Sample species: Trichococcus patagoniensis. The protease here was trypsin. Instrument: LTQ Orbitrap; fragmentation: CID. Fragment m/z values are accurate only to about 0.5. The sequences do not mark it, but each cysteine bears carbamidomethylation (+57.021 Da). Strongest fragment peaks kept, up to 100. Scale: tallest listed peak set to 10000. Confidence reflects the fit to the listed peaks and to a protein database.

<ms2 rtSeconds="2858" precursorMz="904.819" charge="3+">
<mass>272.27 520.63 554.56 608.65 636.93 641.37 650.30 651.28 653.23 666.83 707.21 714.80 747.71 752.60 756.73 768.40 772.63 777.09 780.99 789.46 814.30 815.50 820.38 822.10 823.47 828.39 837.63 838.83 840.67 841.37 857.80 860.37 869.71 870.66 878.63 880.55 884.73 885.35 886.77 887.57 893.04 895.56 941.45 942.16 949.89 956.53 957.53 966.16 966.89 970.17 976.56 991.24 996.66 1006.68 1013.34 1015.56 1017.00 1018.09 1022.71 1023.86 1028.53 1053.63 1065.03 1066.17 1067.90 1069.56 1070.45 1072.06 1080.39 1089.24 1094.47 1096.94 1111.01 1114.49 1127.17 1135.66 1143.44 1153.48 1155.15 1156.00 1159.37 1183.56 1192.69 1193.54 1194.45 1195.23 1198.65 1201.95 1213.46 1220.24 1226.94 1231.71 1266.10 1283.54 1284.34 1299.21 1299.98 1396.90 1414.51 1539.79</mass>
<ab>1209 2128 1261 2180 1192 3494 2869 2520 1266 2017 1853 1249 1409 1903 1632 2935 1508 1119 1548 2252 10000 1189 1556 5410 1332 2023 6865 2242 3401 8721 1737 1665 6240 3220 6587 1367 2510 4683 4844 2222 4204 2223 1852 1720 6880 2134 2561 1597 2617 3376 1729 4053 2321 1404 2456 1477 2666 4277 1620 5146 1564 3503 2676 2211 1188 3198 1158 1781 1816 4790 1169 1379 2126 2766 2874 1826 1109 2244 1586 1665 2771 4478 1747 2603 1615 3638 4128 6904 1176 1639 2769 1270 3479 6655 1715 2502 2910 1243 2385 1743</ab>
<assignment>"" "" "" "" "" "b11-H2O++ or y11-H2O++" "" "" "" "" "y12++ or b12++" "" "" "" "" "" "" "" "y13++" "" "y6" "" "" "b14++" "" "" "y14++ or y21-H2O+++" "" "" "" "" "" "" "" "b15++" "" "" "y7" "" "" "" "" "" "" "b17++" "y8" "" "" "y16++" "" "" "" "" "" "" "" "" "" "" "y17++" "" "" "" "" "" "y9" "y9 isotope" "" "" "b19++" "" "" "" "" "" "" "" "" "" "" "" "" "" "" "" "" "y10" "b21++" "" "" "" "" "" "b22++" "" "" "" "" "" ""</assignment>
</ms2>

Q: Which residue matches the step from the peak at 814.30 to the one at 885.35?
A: The two peaks differ by 71.05; this matches alanine (A), residue mass 71.04.

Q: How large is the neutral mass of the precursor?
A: The m/z less the proton mass (1.00728), all multiplied by 3, is 2711.435 Da.

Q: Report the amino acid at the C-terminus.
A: It is lysine (K).

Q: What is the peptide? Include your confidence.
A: ALIQQLNKENFNTELAAYDILYK - almost certain

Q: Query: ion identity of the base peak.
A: m/z 814.30: y6, the last 6 residues (YDILYK), charge 1+.

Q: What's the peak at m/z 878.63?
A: Ion b15++ is the peak at m/z 878.63: the first 15 residues (ALIQQLNKENFNTEL), charge 2+.

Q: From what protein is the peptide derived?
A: trans-2-enoyl-CoA reductase (NAD(+)) (C8U37_11826, A0A2T5IEH6), residues 348 to 370.